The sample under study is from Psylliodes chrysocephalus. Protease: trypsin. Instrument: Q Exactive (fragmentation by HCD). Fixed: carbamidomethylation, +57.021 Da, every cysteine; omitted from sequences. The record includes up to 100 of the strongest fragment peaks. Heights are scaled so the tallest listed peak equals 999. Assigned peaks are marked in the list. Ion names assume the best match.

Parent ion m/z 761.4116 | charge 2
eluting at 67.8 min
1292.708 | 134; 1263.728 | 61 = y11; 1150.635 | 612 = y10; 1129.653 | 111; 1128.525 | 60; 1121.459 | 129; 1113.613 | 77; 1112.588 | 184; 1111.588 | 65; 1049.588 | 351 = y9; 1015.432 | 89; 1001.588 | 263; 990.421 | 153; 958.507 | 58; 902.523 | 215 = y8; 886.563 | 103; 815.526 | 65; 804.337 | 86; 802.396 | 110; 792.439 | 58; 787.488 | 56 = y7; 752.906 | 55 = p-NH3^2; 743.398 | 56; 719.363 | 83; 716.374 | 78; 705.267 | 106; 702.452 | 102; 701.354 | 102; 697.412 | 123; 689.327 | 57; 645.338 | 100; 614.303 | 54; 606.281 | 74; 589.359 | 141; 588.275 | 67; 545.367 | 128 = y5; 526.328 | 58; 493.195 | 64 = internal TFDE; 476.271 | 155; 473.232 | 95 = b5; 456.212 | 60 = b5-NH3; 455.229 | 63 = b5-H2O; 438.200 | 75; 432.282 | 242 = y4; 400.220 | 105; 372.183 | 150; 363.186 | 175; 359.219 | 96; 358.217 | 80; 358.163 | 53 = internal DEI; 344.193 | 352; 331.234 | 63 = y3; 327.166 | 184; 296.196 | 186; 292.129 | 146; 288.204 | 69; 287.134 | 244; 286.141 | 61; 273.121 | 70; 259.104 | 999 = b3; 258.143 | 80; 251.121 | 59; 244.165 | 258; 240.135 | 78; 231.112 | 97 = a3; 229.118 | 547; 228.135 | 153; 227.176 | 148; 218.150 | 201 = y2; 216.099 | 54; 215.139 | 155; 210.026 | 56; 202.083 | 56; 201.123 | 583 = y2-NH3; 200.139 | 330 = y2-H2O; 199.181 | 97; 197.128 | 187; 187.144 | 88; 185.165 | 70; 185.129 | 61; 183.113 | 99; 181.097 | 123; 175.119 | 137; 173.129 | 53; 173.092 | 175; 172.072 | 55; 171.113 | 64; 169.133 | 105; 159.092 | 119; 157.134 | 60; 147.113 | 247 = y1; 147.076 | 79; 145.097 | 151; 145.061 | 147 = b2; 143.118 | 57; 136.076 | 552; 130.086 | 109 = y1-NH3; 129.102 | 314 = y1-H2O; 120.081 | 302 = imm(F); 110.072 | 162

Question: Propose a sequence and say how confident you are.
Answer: SGNITFDEIITIAK
Est. probability: 99%

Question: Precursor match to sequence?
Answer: The calculated m/z is 761.4116, so the error is 0.0 ppm.

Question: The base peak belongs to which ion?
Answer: Ion b3 is the peak at m/z 259.104: the first 3 residues (SGN), charge 1+.

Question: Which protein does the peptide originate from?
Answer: Large ribosomal subunit protein uL11 (PSYICH_LOCUS11507, A0A9P0D3H5), residues 101 to 114.

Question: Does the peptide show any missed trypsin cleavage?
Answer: None were missed.